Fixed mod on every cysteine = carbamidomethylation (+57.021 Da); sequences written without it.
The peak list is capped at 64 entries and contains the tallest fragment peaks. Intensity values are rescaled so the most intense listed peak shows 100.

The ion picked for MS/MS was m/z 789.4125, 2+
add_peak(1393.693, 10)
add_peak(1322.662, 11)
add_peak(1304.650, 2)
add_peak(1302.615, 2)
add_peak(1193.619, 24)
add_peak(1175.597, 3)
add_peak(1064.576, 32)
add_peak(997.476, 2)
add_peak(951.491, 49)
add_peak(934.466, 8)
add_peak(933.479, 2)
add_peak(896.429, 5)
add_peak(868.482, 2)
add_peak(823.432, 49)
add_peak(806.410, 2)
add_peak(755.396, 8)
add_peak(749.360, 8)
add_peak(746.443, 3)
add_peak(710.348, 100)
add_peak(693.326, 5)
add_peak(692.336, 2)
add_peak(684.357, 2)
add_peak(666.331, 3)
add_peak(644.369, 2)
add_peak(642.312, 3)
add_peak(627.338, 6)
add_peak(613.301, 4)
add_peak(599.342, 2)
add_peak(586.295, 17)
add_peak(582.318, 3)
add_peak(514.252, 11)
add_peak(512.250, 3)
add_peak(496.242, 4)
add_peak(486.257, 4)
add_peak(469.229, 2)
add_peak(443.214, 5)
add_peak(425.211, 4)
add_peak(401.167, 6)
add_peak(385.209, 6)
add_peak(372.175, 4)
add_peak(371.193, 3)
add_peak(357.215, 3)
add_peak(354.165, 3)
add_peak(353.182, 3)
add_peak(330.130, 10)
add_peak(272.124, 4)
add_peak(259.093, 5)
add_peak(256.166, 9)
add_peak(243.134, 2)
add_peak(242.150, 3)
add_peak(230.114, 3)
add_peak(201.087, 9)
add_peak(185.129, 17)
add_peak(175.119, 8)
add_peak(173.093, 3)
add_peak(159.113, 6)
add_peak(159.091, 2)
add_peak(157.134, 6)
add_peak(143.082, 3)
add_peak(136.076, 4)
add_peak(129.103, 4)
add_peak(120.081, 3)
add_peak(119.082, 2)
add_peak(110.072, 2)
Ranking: {"LAAEELQLPTSSYR": 0.99}
Chemical formula: C69H112N18O24 | Precursor mass error: +0.5 ppm | Intensity explained: 86% | Backbone bonds with an ion: 11 of 13 | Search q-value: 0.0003 | Protein match: Formate-dependent phosphoribosylglycinamide formyltransferase (purT, A0A7H8UFW8) | Location: 120-133 | Species: Enterobacter cloacae | Measured neutral mass: 1576.810 Da | Order not shown by the fragments: L1-A2, S12-Y13
Fragment matches:
m/z 710.348: y6
m/z 951.491: y8
m/z 823.432: y7
m/z 1064.576: y9
m/z 1193.619: y10
m/z 185.129: b2
m/z 1322.662: y11
m/z 514.252: b5
m/z 1393.693: y12
m/z 330.130: int AEE
m/z 256.166: b3
m/z 201.087: int AE
m/z 934.466: y8-NH3
m/z 755.396: b7
m/z 175.119: y1
m/z 401.167: int AAEE
m/z 157.134: a2
m/z 385.209: b4
m/z 627.338: b6
m/z 443.214: int AEEL
m/z 693.326: y6-NH3
m/z 259.093: int EE
m/z 272.124: int AAE
m/z 613.301: y5
m/z 425.211: y3
m/z 136.076: Imm-Y
m/z 372.175: int EEL
m/z 486.257: a5
m/z 496.242: b5-H2O
m/z 371.193: int ELQ
m/z 354.165: int EEL-H2O
m/z 242.150: int LQ
m/z 512.250: y4
m/z 357.215: a4
m/z 353.182: int ELQ-H2O
m/z 143.082: int AA
m/z 173.093: int AE-CO
m/z 599.342: a6
m/z 243.134: int EL
m/z 868.482: b8
m/z 1304.650: y11-H2O
m/z 692.336: y6-H2O
m/z 933.479: y8-H2O
m/z 806.410: y7-NH3

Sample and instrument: Taxonomy: Enterobacter cloacae. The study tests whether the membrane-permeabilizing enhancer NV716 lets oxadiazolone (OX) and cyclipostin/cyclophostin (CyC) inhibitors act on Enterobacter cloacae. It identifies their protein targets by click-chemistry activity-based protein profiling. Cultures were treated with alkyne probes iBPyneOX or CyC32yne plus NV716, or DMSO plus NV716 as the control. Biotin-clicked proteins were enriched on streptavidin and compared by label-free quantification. Sample conditions: strain: ATCC 23355; material: cell lysate; extract: streptavidin enrichment of click-labelled proteins. The protein sample was treated with trypsin for digestion. Which instrument? Q Exactive Plus. These are deconvoluted peaks, so an ion of higher charge, the precursor included, can appear at its 1+ m/z.